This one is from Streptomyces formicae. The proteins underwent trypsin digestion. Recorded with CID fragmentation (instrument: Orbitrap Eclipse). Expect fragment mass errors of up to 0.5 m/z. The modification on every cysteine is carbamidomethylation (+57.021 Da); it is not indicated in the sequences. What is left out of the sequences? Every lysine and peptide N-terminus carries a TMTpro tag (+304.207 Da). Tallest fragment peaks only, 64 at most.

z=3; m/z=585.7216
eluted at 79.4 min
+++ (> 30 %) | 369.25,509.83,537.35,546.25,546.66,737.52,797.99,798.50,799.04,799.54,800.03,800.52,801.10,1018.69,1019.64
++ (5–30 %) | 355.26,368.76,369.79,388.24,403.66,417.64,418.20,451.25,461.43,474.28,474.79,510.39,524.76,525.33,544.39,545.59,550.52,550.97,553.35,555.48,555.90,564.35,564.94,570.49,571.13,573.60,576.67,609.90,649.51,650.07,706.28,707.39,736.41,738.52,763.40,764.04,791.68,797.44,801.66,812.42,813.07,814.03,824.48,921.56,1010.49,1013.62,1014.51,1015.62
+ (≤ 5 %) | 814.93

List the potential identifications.
KPPPVVAILGR, 99%

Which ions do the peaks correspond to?
b1++ = 369.25; y9++ = 461.43; y10++ = 509.83; b5-H2O++ = 555.48; b5++ = 564.35; b7++ = 649.51; b8++ = 706.28; b1 = 737.52; b1 M+1 = 738.52; y8 = 824.48; y9 = 921.56; y10 = 1018.69; y10 M+1 = 1019.64

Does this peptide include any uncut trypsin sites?
Missed cleavages: none.